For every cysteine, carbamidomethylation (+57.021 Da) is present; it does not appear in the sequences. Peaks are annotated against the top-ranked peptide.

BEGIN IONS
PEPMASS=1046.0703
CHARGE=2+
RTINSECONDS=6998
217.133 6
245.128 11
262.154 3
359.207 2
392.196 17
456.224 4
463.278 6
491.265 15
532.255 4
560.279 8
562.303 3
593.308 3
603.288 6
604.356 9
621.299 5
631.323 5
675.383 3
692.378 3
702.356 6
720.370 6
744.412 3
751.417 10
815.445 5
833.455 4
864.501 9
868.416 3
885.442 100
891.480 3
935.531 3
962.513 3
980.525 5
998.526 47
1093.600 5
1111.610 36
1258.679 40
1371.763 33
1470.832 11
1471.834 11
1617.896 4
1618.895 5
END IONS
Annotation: y3 +SPR at 359.207, y5 +SN at 560.279, y8 +PVE at 885.442, y9 +I at 998.526, y10 +L at 1111.610, y11 +F at 1258.679, y12 +L at 1371.763, y13 +V at 1470.832, y14 +F at 1617.896, b6 at 621.299, b7 +V at 720.370, b8 +L at 833.455, b9 +F at 980.525, b10 +L at 1093.600, b15 at 1618.895, y8-NH3 at 868.416, b5-H2O at 456.224, b6-H2O at 603.288, b7-H2O at 702.356, b8-H2O at 815.445, b9-H2O at 962.513, a6 at 593.308, a7 at 692.378, int(PF-CO) at 217.133, int(PF) at 245.128, int(PFF) at 392.196, int(PFFV) at 491.265, int(PFFVLF) at 751.417, y13 iso1 at 1471.834
Sequence: SAAPFFVLFLIPVESNSPR
Confidence: 99%
Alternatives: n/a
Modifications: none | Molecular formula: C100H151N23O26 | Mass error: +2.9 ppm | Backbone bonds with an ion: 10 of 18 | Protein match: Zinc transporter SLC39A7 (SLC39A7, Q92504) | Position in protein: 146-164 | Measured neutral mass: 2090.126 Da

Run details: Source organism: Homo sapiens. Fragmentation used: HCD.